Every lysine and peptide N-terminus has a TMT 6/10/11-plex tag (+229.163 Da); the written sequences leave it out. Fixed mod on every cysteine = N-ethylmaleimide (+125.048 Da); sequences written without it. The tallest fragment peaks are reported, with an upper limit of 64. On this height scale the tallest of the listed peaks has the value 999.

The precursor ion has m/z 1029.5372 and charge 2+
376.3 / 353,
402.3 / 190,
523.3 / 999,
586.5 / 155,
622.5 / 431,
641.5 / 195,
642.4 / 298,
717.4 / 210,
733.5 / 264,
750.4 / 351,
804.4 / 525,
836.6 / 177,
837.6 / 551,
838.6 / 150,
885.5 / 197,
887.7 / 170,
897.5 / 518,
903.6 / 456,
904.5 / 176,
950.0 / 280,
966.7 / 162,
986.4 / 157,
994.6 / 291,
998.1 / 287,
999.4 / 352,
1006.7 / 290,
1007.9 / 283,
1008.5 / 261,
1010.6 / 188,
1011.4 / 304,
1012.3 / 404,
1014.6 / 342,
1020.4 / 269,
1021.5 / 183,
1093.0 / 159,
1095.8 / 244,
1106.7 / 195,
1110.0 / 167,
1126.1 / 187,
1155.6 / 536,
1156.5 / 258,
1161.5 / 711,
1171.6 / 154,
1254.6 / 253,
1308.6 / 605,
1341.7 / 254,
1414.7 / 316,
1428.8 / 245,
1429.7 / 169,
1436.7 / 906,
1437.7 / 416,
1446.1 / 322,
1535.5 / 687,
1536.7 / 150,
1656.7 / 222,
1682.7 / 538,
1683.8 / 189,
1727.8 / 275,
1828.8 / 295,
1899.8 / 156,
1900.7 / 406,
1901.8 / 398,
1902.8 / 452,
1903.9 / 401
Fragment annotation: y1 = 376.3; b2 = 402.3; y2 = 523.3; y3 = 622.5; b4 = 717.4; y4-NH3 = 733.5; y4 = 750.4; b5 = 804.4; b6-H2O = 885.5; y5 = 897.5; b6 = 903.6; b6 M+1 = 904.5; y6-H2O = 1008.5; p-H2O++ = 1020.4; y7 = 1155.6; y7 M+1 = 1156.5; b8 = 1161.5; y8 = 1254.6; b9 = 1308.6; y9 = 1341.7; y10 = 1428.8; y10 M+1 = 1429.7; b10 = 1436.7; b10 M+1 = 1437.7; y11 = 1656.7; b12 = 1682.7; b12 M+1 = 1683.8; y12 = 1727.8
Assignment: TACSSVEEFQVFK
Reliability: 99%
Calculated monoisotopic mass: 2057.0545 Da
Error: +2.6 ppm
Explained intensity: 52%
Bond coverage: 11 of 12
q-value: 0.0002
Protein match: Transcription termination factor 4, mitochondrial (Mterf4, Q8BVN4)
Protein positions: 305-317
Taxon: Mus musculus
Observed mass: 2057.060 Da

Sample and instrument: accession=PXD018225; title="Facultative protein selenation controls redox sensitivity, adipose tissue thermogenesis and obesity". This one is from Mus musculus. Protein cleavage by trypsin. For these measurements the instrument was LTQ Orbitrap Velos and fragmentation was done by CID. Fragment tolerance: 0.5 m/z.